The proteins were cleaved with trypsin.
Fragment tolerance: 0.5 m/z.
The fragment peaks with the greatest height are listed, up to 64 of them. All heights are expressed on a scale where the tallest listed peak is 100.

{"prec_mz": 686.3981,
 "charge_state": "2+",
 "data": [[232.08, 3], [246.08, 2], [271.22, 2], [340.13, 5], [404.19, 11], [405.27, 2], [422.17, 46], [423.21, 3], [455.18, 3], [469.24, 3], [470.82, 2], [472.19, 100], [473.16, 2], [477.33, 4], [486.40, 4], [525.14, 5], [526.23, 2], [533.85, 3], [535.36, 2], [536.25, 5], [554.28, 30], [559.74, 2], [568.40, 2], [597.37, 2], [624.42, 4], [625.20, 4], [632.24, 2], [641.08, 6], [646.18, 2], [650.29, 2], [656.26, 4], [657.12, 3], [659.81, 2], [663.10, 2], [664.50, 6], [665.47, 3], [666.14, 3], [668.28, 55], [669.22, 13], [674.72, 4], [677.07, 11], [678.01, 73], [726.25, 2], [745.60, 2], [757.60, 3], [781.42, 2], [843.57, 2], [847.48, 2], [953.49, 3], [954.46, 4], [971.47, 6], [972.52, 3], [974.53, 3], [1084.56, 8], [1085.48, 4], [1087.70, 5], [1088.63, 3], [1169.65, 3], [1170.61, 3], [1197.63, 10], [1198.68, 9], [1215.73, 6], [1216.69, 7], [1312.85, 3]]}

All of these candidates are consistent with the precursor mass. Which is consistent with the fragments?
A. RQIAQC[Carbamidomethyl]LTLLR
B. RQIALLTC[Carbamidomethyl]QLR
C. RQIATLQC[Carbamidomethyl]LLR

Result: A, RQIAQC[Carbamidomethyl]LTLLR. Ion types: b and y; matched: 10 for A, 7 for B and 8 for C.

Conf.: firm, 99%
Peaks accounted for: 271.22: y2-NH3 | 469.24: b4 | 677.07: prec-H2O++ | 953.49: b8-H2O | 954.46: b8-NH3 | 971.47: b8 | 972.52: b8 iso1 | 974.53: y8 | 1084.56: b9 | 1085.48: b9 iso1 | 1087.70: y9 | 1088.63: y9 iso1 | 1169.65: a10 | 1197.63: b10 | 1215.73: y10